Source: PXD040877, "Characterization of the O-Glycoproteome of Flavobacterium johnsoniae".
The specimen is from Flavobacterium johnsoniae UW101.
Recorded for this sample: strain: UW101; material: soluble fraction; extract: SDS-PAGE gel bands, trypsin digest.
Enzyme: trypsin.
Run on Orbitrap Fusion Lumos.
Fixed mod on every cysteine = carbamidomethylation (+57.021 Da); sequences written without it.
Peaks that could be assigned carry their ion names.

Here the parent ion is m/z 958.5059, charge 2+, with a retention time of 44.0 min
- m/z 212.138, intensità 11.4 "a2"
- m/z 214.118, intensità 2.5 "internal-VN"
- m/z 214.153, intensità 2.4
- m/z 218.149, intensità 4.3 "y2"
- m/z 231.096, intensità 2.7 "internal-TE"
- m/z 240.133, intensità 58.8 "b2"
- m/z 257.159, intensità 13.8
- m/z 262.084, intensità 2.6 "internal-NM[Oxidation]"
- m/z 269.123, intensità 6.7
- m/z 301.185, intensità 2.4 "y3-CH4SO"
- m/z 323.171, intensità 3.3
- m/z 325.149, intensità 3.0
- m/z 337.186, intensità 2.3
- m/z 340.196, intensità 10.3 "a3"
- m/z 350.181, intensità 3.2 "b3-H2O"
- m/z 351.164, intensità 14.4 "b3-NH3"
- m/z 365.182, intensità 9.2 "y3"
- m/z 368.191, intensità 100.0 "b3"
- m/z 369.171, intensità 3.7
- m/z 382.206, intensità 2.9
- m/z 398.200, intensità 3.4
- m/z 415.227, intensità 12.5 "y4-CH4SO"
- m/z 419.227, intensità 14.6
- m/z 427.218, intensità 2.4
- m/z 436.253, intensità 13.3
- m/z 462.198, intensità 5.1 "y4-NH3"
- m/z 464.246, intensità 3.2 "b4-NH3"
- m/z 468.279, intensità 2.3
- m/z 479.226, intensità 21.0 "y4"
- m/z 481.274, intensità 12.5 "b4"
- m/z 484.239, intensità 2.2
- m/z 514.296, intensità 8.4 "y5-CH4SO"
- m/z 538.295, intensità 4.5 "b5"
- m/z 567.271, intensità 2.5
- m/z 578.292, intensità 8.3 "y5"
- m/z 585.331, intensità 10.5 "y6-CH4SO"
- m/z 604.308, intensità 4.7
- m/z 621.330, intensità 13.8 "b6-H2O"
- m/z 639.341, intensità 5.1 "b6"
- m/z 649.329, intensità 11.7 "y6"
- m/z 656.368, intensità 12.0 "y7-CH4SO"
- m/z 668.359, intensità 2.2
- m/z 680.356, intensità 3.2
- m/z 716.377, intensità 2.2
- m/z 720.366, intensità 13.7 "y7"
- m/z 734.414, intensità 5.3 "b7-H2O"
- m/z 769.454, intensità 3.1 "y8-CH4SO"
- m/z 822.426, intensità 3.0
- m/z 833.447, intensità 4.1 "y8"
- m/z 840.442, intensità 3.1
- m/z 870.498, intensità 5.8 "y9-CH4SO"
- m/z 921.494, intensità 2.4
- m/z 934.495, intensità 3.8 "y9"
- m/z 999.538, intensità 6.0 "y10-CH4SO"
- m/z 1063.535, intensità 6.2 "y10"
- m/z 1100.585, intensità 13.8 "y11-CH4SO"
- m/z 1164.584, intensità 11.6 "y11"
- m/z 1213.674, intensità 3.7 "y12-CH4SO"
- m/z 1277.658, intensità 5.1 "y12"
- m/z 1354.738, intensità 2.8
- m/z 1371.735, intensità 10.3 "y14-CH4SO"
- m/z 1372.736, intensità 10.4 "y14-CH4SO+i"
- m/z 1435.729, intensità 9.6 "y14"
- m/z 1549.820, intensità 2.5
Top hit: [Delta:H(2)C(2)]-VNQIGTLTETIAAVNM[Oxidation]AK
Confidence: 85%
Mass error: -5.9 ppm; Taxon: Flavobacterium johnsoniae; Precursor neutral mass: 1914.997 Da